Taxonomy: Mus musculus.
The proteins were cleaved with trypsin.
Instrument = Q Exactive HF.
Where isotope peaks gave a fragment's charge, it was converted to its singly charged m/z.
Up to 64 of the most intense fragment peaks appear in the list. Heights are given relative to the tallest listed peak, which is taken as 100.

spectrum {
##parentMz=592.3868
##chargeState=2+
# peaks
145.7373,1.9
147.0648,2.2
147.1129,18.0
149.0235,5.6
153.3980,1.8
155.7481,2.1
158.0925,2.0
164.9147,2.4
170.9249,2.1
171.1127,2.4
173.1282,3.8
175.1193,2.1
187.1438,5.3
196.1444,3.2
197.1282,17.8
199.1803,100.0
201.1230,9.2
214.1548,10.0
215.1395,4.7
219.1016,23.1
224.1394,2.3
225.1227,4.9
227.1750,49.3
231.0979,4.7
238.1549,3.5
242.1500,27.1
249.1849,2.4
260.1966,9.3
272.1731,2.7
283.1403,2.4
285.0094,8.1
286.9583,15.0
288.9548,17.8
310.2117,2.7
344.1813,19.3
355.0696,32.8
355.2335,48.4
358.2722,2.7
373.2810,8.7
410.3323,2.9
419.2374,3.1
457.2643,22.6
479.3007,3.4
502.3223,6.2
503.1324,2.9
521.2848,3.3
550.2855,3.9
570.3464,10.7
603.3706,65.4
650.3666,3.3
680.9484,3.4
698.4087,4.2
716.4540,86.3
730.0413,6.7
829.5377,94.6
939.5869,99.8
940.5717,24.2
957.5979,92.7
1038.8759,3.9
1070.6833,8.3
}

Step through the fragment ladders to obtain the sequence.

From precursor m/z 592.3868 and charge 2+, the neutral mass comes to 1182.759 Da.

y ladder, starting at 19.018 for water plus a proton, read from the C-terminus:
y1 147.1129: +128.0951 = K
y2 260.1966: +113.0837 = L/I
y3 373.2810: +113.0844 = L/I
y4 502.3223: +129.0413 = E
y5 603.3706: +101.0483 = T
y6 716.4540: +113.0834 = L/I
y7 829.5377: +113.0837 = L/I
y8 957.5979: +128.0602 = Q
y9 1070.6833: +113.0854 = L/I
Whole peptide (MH+) minus the last y ion: 113.08 = L/I

b-ion series, N-terminus onward, starting at 1.007 (a proton):
b2 227.1750: +226.1677 = perhaps L/I + L/I
b3 355.2335: +128.0585 = Q

So the match is ILQIITELIK, and its mass works out to 1182.759 Da. These steps cannot tell L from I.

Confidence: confident
Matched peaks: y1 (147.1129) | int. IT-28 (187.1438) | int. IT-18 (197.1282) | a2 (199.1803) | int. LQ-28 (214.1548) | int. IT (215.1395) | b2 (227.1750) | int. TE (231.0979) | int. LQ (242.1500) | y2 (260.1966) | int. ITE (344.1813) | b3 (355.2335) | y3 (373.2810) | int. IITE (457.2643) | y8^2 (479.3007) | y4 (502.3223) | y5 (603.3706) | y6 (716.4540) | y7 (829.5377) | y8-18 (939.5869) | y8-17 (940.5717) | y8 (957.5979) | y9 (1070.6833)